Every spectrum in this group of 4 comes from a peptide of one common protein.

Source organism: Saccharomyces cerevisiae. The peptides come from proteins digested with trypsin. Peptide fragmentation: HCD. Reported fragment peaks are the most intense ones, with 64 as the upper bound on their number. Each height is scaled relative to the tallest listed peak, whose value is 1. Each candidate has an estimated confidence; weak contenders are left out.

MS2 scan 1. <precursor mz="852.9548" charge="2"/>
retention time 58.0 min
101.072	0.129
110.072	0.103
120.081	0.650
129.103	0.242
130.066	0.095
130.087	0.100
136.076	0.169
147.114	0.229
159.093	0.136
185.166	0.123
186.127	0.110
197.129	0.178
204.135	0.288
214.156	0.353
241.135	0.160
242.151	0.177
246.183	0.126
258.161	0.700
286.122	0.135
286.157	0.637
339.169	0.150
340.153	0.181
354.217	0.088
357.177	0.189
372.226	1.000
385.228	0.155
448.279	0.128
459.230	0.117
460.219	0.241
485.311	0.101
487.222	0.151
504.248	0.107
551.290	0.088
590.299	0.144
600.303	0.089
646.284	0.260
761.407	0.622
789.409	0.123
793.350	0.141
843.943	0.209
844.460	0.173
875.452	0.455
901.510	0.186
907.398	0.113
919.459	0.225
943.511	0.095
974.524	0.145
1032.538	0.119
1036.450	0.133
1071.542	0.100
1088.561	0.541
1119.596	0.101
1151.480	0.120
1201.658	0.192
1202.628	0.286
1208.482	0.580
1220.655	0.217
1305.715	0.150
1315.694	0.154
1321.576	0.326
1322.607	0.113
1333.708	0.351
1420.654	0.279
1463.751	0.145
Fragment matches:
| m/z | ion |
|---|---|
| 101.072 | a1 |
| 120.081 | F immonium |
| 129.103 | y1-H2O |
| 130.087 | y1-NH3 |
| 147.114 | y1 |
| 214.156 | a2 |
| 242.151 | b2 |
| 339.169 | b3-H2O |
| 340.153 | b3-NH3 |
| 357.177 | b3 |
| 448.279 | y4 |
| 487.222 | b4-NH3 |
| 504.248 | b4 |
| 600.303 | b5-NH3 |
| 761.407 | y7 |
| 843.943 | precursor-H2O++ |
| 875.452 | y8 |
| 974.524 | y9 |
| 1071.542 | y10-NH3 |
| 1088.561 | y10 |
| 1201.658 | y11 |
| 1463.751 | y13 |
Interpretation: QLDFINVNPSETSLK - 0.90

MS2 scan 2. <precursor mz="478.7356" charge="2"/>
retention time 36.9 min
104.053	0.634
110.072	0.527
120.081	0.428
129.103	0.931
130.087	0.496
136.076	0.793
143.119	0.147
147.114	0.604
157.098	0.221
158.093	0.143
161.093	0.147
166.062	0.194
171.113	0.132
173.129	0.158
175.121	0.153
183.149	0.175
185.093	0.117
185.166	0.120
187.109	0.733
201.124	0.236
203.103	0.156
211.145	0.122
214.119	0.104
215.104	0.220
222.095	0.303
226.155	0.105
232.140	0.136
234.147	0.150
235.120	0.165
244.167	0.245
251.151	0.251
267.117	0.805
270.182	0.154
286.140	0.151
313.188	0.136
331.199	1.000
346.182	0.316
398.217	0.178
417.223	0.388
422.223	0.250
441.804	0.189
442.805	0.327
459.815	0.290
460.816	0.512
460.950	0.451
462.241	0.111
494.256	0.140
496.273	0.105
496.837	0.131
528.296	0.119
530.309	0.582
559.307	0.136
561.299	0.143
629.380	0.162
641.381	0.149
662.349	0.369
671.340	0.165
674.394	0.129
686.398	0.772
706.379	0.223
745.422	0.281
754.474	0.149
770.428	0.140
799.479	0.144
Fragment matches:
| m/z | ion |
|---|---|
| 104.053 | M immonium |
| 129.103 | y1-H2O |
| 130.087 | y1-NH3 |
| 136.076 | Y immonium |
| 147.114 | y1 |
| 234.147 | y2 |
| 267.117 | a2 |
| 313.188 | y3-H2O |
| 331.199 | y3 |
| 462.241 | y4 |
Interpretation: MYSLMPSK - 0.99

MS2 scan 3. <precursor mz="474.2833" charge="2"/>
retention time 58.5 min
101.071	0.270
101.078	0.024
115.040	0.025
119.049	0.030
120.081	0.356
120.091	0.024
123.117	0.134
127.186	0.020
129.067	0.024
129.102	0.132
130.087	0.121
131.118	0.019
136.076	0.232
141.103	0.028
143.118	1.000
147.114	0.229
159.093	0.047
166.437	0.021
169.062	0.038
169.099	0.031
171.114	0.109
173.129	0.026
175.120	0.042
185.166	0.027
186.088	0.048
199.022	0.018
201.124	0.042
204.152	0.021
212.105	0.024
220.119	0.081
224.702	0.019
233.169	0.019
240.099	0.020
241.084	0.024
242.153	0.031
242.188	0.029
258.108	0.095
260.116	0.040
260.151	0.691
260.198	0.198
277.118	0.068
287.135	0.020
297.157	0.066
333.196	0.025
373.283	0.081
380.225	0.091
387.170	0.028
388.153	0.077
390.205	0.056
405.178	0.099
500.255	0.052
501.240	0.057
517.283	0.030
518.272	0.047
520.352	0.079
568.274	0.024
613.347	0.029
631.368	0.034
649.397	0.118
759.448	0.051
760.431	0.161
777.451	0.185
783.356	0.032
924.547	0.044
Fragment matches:
| m/z | ion |
|---|---|
| 101.071 | Q immonium |
| 120.081 | F immonium |
| 129.102 | y1-H2O |
| 130.087 | y1-NH3 |
| 143.118 | a2 |
| 147.114 | y1 |
| 171.114 | b2 |
| 240.099 | int(QE-H2O) |
| 242.153 | int(LQ) |
| 242.188 | y2-H2O |
| 258.108 | int(QE) |
| 260.198 | y2 |
| 277.118 | int(EF) |
| 373.283 | y3 |
| 380.225 | y6-H2O++ |
| 387.170 | int(QEF-H2O) |
| 390.205 | int(EFL) |
| 405.178 | int(QEF) |
| 520.352 | y4 |
| 649.397 | y5 |
| 759.448 | y6-H2O |
| 760.431 | y6-NH3 |
| 777.451 | y6 |
Interpretation: GLQEFLLK - 0.99

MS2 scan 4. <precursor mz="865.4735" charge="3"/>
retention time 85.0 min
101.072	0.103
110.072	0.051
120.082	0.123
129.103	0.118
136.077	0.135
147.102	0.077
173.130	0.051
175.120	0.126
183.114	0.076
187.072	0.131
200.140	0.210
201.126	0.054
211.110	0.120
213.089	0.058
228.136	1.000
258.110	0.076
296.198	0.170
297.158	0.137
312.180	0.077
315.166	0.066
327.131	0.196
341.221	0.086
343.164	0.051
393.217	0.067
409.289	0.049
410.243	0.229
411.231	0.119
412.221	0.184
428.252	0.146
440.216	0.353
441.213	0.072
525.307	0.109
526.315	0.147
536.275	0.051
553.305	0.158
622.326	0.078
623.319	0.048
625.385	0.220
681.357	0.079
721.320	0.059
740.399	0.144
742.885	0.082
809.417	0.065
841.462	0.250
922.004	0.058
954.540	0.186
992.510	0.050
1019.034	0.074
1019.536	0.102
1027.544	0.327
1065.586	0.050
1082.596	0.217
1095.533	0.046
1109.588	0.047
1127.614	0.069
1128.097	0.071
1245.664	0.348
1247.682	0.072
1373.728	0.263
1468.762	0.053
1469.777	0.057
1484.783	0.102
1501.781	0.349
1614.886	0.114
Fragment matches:
| m/z | ion |
|---|---|
| 101.072 | Q immonium |
| 110.072 | H immonium |
| 136.077 | Y immonium |
| 173.130 | int(IS-CO) |
| 175.120 | y1 |
| 183.114 | int(IS-H2O) |
| 200.140 | a2 |
| 201.126 | int(IS) |
| 211.110 | b2-NH3 |
| 213.089 | int(PD) |
| 228.136 | b2 |
| 297.158 | int(NIS-H2O) |
| 312.180 | y2 |
| 315.166 | int(NIS) |
| 327.131 | int(PDN) |
| 341.221 | b3 |
| 343.164 | int(DNL) |
| 410.243 | b4-H2O |
| 411.231 | b4-NH3 |
| 412.221 | y7-H2O++ |
| 428.252 | b4 |
| 440.216 | int(LPDN) |
| 526.315 | y4 |
| 553.305 | int(PDNLI) |
| 625.385 | y5 |
| 681.357 | int(PDNLIQ) |
| 740.399 | y6 |
| 742.885 | y12-NH3++ |
| 841.462 | y7 |
| 954.540 | y8 |
| 1019.034 | y17-NH3++ |
| 1019.536 | y17-NH3++ isotope |
| 1027.544 | y17++ |
| 1065.586 | y9-NH3 |
| 1082.596 | y9 |
| 1127.614 | y19++ |
| 1245.664 | y10 |
| 1373.728 | y11 |
| 1484.783 | y12-NH3 |
| 1501.781 | y12 |
| 1614.886 | y13 |
Interpretation: INISLPDNLIQQYQLTDVLTHR - 0.99

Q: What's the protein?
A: Sigma-like sequence protein 1, mitochondrial (SLS1, P42900).

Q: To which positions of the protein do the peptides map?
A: MYSLMPSK (248-255), GLQEFLLK (542-549), INISLPDNLIQQYQLTDVLTHR (564-585), QLDFINVNPSETSLK (620-634).

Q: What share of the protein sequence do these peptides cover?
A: The sequence coverage is 53 of 643 residues, equal to 8%.